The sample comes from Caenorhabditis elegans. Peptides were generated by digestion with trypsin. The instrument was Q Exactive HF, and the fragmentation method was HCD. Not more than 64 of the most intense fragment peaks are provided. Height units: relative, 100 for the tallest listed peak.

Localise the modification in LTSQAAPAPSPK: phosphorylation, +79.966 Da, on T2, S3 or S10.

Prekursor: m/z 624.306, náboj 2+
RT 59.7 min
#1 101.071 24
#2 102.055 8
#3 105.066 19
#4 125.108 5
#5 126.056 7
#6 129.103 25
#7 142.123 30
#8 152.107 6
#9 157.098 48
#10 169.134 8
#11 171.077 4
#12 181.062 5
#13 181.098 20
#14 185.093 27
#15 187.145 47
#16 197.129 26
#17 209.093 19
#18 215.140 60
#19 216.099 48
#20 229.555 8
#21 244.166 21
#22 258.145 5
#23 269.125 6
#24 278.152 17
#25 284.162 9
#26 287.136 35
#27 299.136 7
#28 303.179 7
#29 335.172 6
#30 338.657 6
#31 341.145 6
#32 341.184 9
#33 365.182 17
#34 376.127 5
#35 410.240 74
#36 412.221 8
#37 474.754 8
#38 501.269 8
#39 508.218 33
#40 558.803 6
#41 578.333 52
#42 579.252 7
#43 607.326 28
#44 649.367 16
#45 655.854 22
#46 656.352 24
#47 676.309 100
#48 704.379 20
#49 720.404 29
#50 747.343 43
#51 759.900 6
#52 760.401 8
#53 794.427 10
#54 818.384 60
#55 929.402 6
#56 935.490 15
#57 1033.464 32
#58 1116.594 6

Site assignment: S10 (LTSQAAPAPS[+79.9663]PK). With the modification on S10 there is a fit to y6 at 676.309, y7 at 747.343 and y8 at 818.384; with it on S3 there is not. S10 accounts for b2 at 215.140, y6 at 676.309 and y8 at 818.384, which T2 cannot do.

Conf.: very high
Fragment assignments: 101.07: Q immonium; 129.10: y1-18; 187.15: a2; 197.13: b2-18; 215.14: b2; 216.10: int SQ; 244.17: y2; 269.13: int SQA-18; 284.16: b3-18; 287.14: int SQA; 338.66: y6^2; 410.24: y4-98; 412.22: b4-18; 501.27: b5; 508.22: y4; 578.33: y6-98; 579.25: y5; 649.37: y7-98; 676.31: y6; 720.40: y8-98; 747.34: y7; 818.38: y8; 935.49: y10-98